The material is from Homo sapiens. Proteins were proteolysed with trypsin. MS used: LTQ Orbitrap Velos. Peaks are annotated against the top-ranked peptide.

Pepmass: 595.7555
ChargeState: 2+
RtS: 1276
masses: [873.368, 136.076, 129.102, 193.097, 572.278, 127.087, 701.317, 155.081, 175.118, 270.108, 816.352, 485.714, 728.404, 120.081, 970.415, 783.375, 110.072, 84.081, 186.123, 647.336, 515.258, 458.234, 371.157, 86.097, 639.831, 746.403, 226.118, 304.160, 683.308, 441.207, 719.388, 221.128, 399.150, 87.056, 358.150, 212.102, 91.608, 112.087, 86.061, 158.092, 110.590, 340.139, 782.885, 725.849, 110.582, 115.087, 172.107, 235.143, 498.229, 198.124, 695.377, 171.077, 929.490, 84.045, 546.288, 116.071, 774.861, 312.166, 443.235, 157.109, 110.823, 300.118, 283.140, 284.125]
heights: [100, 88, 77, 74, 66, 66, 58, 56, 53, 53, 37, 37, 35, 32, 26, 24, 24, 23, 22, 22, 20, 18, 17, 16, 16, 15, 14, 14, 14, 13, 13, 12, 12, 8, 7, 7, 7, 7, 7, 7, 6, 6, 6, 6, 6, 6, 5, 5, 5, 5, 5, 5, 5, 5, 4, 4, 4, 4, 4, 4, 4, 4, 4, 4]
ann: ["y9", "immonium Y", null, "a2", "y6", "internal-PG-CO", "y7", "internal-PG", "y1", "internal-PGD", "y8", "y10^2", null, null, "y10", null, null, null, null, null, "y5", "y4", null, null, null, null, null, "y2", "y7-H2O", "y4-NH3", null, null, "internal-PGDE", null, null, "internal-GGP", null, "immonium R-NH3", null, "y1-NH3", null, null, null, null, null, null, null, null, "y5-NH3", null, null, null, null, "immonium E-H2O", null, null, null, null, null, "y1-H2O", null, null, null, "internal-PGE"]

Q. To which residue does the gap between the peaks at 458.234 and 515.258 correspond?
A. Difference 57.024, in line with glycine (G) (residue mass 57.021).

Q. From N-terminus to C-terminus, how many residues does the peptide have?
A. Residues: 12.

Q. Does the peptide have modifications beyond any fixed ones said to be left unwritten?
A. No.

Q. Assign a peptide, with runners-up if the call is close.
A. GYPGDEGGPGER
Estimated probability: 0.99

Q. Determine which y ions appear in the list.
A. y1, y2, y4, y5, y6, y7, y8, y9 and y10.

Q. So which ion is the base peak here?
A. The m/z 873.368 peak is y9, meaning the last 9 residues (GDEGGPGER), charge 1+.